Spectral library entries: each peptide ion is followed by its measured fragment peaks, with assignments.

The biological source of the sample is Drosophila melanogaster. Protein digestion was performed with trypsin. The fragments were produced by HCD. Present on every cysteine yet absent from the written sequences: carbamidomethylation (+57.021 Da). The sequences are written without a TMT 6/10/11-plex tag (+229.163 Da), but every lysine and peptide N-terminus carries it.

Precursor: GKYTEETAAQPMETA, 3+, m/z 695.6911
110.071 [9%]
136.076 [6%] [Imm-Y]
140.071 [5%]
153.102 [32%]
173.092 [11%] [y2-H2O]
175.119 [19%]
185.092 [12%]
191.103 [28%] [y2]
200.103 [5%]
201.106 [45%]
213.087 [14%]
229.101 [31%]
230.170 [31%] [intact tag]
248.181 [14%]
261.091 [8%]
284.124 [9%]
302.135 [7%] [y3-H2O]
340.133 [5%] [PME-H2O internal]
358.144 [23%] [PME internal]
454.786 [7%] [b4++]
505.309 [8%]
519.306 [22%] [b5++]
548.240 [5%] [y5]
569.832 [11%]
570.334 [11%]
583.828 [38%] [b6++]
584.330 [48%] [b6++ isotope]
612.338 [12%]
620.355 [18%]
620.857 [22%]
625.347 [26%] [b7-H2O++]
625.849 [26%] [b7-H2O++ isotope]
634.353 [71%] [b7++]
634.854 [77%] [b7++ isotope]
647.857 [6%]
648.357 [10%]
655.873 [17%]
660.866 [15%] [b8-H2O++]
661.367 [20%] [b8-H2O++ isotope]
663.884 [81%]
669.871 [81%] [b8++]
670.372 [100%] [b8++ isotope]
691.895 [5%]
705.390 [38%] [b9++]
705.891 [74%]
713.902 [19%]
714.404 [34%]
742.396 [8%]
755.420 [6%]
755.922 [15%]
757.458 [6%]
769.419 [25%] [b10++]
769.921 [43%] [b10++ isotope]
1014.563 [6%]
1097.598 [5%]
1166.646 [7%] [b6]
1168.631 [7%]
1169.631 [9%]
1171.649 [7%]
1268.694 [5%]
1338.735 [6%] [b8]
1339.740 [8%] [b8 isotope]
1409.779 [8%] [b9]
1410.775 [8%] [b9 isotope]
ID confidence: confident, 99%

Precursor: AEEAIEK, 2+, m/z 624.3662
110.072 [6%]
136.076 [9%]
147.113 [3%]
157.220 [3%]
158.093 [4%]
158.137 [3%]
167.082 [3%]
173.150 [8%]
175.119 [6%]
176.160 [6%]
186.153 [6%]
188.160 [8%]
188.166 [3%]
201.088 [5%] [EA internal]
201.124 [3%]
226.119 [4%]
227.856 [7%]
230.171 [100%] [intact tag]
241.082 [3%]
244.167 [3%]
248.182 [3%]
273.213 [16%] [a1]
292.690 [4%]
301.207 [21%] [b1]
330.130 [6%] [EEA internal]
331.219 [5%]
376.277 [36%] [y1]
402.257 [12%] [a2]
430.252 [25%] [b2]
447.314 [6%]
458.237 [3%]
477.325 [3%]
490.320 [4%]
505.321 [31%] [y2]
505.759 [4%]
515.306 [3%]
531.298 [11%] [a3]
533.340 [10%]
559.295 [47%] [b3]
560.329 [4%]
560.363 [51%]
586.342 [4%]
602.338 [8%] [a4]
615.364 [4%] [parent-H2O++]
618.406 [16%] [y3]
630.332 [55%] [b4]
647.339 [3%]
657.380 [9%]
689.443 [18%] [y4]
715.420 [8%] [a5]
743.417 [29%] [b5]
800.470 [3%] [y5-H2O]
818.482 [12%] [y5]
844.465 [4%] [a6]
872.459 [27%] [b6]
890.470 [9%]
947.525 [13%] [y6]
1018.567 [12%]
1071.590 [3%]
1072.578 [7%]
1075.588 [5%]
1089.604 [43%]
1092.612 [18%]
1093.610 [33%]
ID confidence: fairly confident, 95%

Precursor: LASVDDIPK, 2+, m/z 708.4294
110.072 [6%]
115.087 [2%]
120.081 [7%]
136.076 [4%]
155.126 [2%]
159.113 [2%] [SV-CO internal]
173.150 [6%]
175.119 [5%]
175.157 [2%]
176.160 [3%]
183.113 [2%]
186.153 [5%]
187.108 [2%] [SV internal]
188.160 [4%]
212.104 [2%]
226.119 [3%]
227.856 [2%]
230.171 [82%] [intact tag]
248.181 [2%]
315.203 [3%]
315.260 [22%] [a1]
317.203 [3%]
318.213 [2%]
319.210 [7%]
331.219 [3%]
342.271 [2%]
343.255 [31%] [b1]
376.277 [17%] [y1]
386.297 [5%] [a2]
414.292 [18%] [b2]
417.163 [3%] [SVDD internal]
430.288 [3%]
472.327 [2%]
473.330 [100%] [y2]
483.313 [4%] [b3-H2O]
487.309 [5%]
488.199 [2%]
501.324 [17%] [b3]
532.296 [2%]
556.331 [3%]
568.404 [2%] [y3-H2O]
572.398 [4%] [a4]
573.358 [3%]
582.383 [2%] [b4-H2O]
586.414 [26%] [y3]
600.393 [7%] [b4]
601.353 [11%]
699.426 [3%] [parent-H2O++]
701.441 [10%] [y4]
715.420 [19%] [b5]
758.464 [5%]
812.437 [2%] [b6-H2O]
816.469 [8%] [y5]
830.448 [87%] [b6]
915.538 [8%] [y6]
943.533 [18%] [b7]
1002.567 [5%] [y7]
1073.608 [8%] [y8]
1186.690 [3%]
1243.717 [2%]
1257.727 [4%]
1259.727 [4%]
1260.741 [4%]
1261.736 [11%]
ID confidence: confident, 99%

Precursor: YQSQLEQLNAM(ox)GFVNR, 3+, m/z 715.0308
110.072 [22%]
120.081 [38%] [Imm-F]
136.076 [20%] [Imm-Y]
147.113 [7%]
158.093 [8%] [y1-NH3]
175.119 [40%] [y1]
197.129 [5%]
199.108 [8%]
201.124 [5%]
226.119 [15%]
227.103 [8%]
230.170 [47%] [intact tag]
240.098 [6%]
243.134 [5%]
301.244 [7%]
315.259 [5%]
323.136 [8%]
329.239 [15%]
343.255 [9%]
372.246 [7%]
376.277 [11%]
393.234 [7%] [b1]
442.324 [19%]
456.294 [19%]
501.288 [16%]
513.361 [31%]
519.795 [6%]
521.293 [14%] [b2]
529.356 [7%]
572.399 [5%]
573.319 [5%]
574.325 [20%]
590.315 [6%] [b3-H2O]
592.322 [8%] [y5]
600.264 [5%]
600.358 [7%]
601.316 [13%]
602.320 [48%]
608.326 [8%] [b3]
617.291 [10%]
625.352 [7%]
635.292 [6%]
644.384 [100%]
660.429 [14%]
673.353 [5%]
675.360 [6%] [y6-CH4SO]
687.423 [12%]
708.389 [8%] [a4]
736.384 [26%] [b4]
746.397 [10%] [y7-CH4SO]
808.397 [7%]
825.533 [23%]
829.430 [9%]
846.454 [8%]
849.470 [9%] [b5]
860.437 [10%] [y8-CH4SO]
861.408 [20%]
903.516 [12%]
940.561 [6%]
974.502 [7%]
978.512 [11%] [b6]
1019.556 [7%]
1087.579 [8%]
1107.570 [5%]
ID confidence: confident, 99%